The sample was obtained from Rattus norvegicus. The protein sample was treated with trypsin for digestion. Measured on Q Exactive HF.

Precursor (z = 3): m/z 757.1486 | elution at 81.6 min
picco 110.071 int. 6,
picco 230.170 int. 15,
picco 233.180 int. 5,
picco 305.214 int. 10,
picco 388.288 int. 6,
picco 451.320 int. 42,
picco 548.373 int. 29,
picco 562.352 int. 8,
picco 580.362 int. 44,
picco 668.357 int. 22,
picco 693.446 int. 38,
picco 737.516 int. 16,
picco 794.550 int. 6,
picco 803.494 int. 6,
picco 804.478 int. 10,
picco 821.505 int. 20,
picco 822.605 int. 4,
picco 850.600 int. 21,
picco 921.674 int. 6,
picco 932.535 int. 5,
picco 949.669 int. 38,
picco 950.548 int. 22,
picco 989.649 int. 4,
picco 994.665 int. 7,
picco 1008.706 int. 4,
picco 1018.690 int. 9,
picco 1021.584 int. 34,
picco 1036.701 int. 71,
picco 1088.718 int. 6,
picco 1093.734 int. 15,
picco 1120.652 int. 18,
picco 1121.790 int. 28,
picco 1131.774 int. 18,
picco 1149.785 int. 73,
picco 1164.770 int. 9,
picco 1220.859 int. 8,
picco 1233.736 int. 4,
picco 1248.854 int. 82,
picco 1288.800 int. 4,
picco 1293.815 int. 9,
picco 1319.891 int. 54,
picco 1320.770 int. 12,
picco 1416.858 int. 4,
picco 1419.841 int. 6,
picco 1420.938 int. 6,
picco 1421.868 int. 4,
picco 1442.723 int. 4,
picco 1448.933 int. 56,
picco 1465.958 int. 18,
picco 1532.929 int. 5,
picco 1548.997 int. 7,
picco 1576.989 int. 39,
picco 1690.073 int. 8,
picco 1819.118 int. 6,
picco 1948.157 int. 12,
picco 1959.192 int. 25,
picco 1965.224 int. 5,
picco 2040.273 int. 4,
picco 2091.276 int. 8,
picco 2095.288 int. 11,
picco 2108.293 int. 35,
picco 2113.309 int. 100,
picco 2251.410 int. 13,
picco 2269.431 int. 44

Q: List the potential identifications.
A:
  (tmtpro)-K(tmtpro)LVSIVAEQLEK(tmtpro) - almost certain

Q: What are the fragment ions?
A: whole tag 305.214, y1 451.320, y2-H2O 562.352, y2 580.362, y3 693.446, b1 737.516, y4-H2O 803.494, y4-NH3 804.478, y4 821.505, a2 822.605, b2 850.600, a3 921.674, y5-H2O 932.535, b3 949.669, y5 950.548, a4 1008.706, b4-H2O 1018.690, y6 1021.584, b4 1036.701, y7 1120.652, a5 1121.790, b5-H2O 1131.774, b5 1149.785, a6 1220.859, y8 1233.736, b6 1248.854, b7 1319.891, y9 1320.770, y10 1419.841, a8 1420.938, b8 1448.933, y11 1532.929, a9 1548.997, b9 1576.989, b10 1690.073, b11 1819.118, parent 2269.431

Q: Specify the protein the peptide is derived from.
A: UDP-N-acetylglucosamine--peptide N-acetylglucosaminyltransferase 110 kDa subunit (Ogt, P56558), residues 478 to 489.

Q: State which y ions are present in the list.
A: y1, y2, y3, y4, y5, y6, y7, y8, y9, y10 and y11.

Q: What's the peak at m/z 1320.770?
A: mz=1320.770; ion=y9; description=the last 9 residues (SIVAEQLEK), charge 1+

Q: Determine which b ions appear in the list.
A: b1, b2, b3, b4, b5, b6, b7, b8, b9, b10 and b11.